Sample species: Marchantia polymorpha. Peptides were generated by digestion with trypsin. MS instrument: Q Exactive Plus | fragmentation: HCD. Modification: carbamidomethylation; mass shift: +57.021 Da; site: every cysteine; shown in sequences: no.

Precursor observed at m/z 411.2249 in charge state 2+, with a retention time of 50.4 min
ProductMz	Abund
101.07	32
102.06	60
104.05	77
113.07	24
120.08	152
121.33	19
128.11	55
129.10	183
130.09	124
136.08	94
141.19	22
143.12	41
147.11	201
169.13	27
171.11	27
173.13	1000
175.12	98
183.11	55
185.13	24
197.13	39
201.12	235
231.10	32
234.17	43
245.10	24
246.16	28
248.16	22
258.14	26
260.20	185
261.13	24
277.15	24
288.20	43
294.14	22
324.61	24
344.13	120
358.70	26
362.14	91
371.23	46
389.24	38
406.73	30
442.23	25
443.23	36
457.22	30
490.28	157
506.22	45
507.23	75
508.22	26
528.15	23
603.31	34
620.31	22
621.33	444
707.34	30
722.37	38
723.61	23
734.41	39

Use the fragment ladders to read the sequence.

A neutral mass of 820.435 Da follows from the precursor at m/z 411.2249 with charge 2+.

y series, read from the C-terminus, beginning at water plus a proton (19.018):
y1 147.11: +128.09 = K
y2 260.20: +113.09 = L/I
y3 389.24: +129.04 = E
y4 490.28: +101.04 = T
y5 621.33: +131.05 = M
y6 734.41: +113.08 = L/I
Mass difference, last y ion to MH+: 87.03 = S

Assigned peptide SLMTELK, theoretical mass 820.436 Da. The mass differences alone cannot distinguish L from I.

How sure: 0.99
Labelled peaks: 147.11 y1 | 260.20 y2 | 389.24 y3 | 490.28 y4 | 621.33 y5 | 734.41 y6 | 201.12 b2 | 129.10 y1-H2O | 130.09 y1-NH3 | 371.23 y3-H2O | 603.31 y5-H2O | 358.70 y6-H2O^2 | 183.11 b2-H2O | 173.13 a2 | 231.10 internal TE | 344.13 internal MTE-H2O | 362.14 internal MTE | 102.06 immonium E | 104.05 immonium M